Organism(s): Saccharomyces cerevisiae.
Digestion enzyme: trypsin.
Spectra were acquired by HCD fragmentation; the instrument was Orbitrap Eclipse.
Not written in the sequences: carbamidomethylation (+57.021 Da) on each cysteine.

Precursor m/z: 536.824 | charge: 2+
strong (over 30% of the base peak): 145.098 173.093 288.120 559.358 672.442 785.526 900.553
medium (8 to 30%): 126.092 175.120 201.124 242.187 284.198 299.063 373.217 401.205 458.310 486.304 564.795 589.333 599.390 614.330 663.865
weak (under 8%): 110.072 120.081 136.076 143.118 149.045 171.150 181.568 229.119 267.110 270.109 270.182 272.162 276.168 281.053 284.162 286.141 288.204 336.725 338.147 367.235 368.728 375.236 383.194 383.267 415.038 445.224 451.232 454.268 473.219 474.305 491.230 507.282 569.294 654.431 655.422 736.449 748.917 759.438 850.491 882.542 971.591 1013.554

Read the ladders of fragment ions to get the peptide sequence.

The uncharged mass of the precursor at m/z 536.824 (2+) is 1071.633 Da.

The y-ion series, read from the C-terminus, with a start of 19.018 (water plus a proton):
y1 175.120: +156.102 = R
y2 288.204: +113.084 = L/I
y? 458.310: +170.106 = possibly A + V, or G + L/I (order not shown)
y? 559.358: +101.048 = T
y? 672.442: +113.084 = L/I
y? 785.526: +113.084 = L/I
y? 900.553: +115.027 = D
y? 971.591: +71.038 = A
Subtracting the last y ion from MH+: 101.05 = T

b series, read from the N-terminus, beginning at a proton (1.007):
b2 173.093: +172.086 = possibly A + T (order not shown)
b3 288.120: +115.027 = D
b4 401.205: +113.085 = L/I

The steps fix TADLLT[gap 170.106]LR, where a mass stands for residues that they leave open. Read L as L or I.

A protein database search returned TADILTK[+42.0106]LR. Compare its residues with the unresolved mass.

- K[+42.0106]: calculated 170.106, observed 170.106
Whole peptide: calculated 1071.629 Da, measured 1071.633.

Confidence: firm, 99%
What each peak is: 126.092 -> imm. K(ac)-NH3; 143.118 -> imm. K(ac); 145.098 -> a2+; 173.093 -> b2+; 175.120 -> y1+; 201.124 -> int(DI-CO); 229.119 -> int(DI); 270.109 -> b3-H2O+; 272.162 -> int(TK[+42.0106]); 284.198 -> int(K[+42.0106]L); 288.120 -> b3+; 288.204 -> y2+; 336.725 -> y5++; 383.194 -> b4-H2O+; 401.205 -> b4+; 458.310 -> y3+; 486.304 -> y8++; 559.358 -> y4+; 654.431 -> y5-H2O+; 655.422 -> y5-NH3+; 672.442 -> y5+; 785.526 -> y6+; 882.542 -> y7-H2O+; 900.553 -> y7+; 971.591 -> y8+